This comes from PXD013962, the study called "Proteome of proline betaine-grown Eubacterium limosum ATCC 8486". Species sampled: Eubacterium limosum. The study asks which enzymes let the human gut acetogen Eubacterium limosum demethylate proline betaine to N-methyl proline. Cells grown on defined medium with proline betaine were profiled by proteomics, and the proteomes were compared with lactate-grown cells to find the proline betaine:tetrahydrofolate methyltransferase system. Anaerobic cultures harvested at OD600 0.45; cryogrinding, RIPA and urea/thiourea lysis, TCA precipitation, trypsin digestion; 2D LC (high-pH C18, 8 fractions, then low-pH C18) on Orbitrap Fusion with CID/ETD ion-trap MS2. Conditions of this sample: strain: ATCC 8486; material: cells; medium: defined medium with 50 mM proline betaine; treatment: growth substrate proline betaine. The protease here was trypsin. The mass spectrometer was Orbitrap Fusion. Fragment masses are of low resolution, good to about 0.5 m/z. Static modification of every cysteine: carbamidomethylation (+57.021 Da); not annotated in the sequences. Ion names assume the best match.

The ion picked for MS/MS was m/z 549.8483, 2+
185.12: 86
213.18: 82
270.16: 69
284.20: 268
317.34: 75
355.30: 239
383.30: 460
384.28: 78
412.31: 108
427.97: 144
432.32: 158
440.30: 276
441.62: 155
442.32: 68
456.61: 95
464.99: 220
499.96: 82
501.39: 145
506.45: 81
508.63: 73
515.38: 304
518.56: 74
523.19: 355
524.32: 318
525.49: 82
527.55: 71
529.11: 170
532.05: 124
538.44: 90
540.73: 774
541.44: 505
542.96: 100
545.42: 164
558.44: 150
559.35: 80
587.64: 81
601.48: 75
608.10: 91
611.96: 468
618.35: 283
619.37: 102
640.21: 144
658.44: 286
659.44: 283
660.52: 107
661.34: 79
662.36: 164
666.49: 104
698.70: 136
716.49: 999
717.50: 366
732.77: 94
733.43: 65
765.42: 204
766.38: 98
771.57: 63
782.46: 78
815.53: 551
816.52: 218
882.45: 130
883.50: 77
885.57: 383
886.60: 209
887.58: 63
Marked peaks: 284.20 b3, 317.34 y3, 355.30 a4, 383.30 b4, 384.28 b4 13C, 412.31 a5 or y4-H2O, 440.30 b5, 464.99 y10^2, 501.39 y5, 540.73 prec-H2O^2, 558.44 y6, 659.44 y7, 660.52 y7 13C, 716.49 y8, 717.50 y8 13C, 782.46 b9, 815.53 y9, 816.52 y9 13C
Best candidate: LGIVGTGAIGLK - confident, 99%
Modifications: none | Theoretical neutral mass: 1097.6808 Da | Matched intensity: 44% | Cleavages seen: 7 of 11 | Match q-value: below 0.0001 | Observed mass: 1097.682 Da | Stretches of unproven order: L1-G2, A8-I9, G10-K12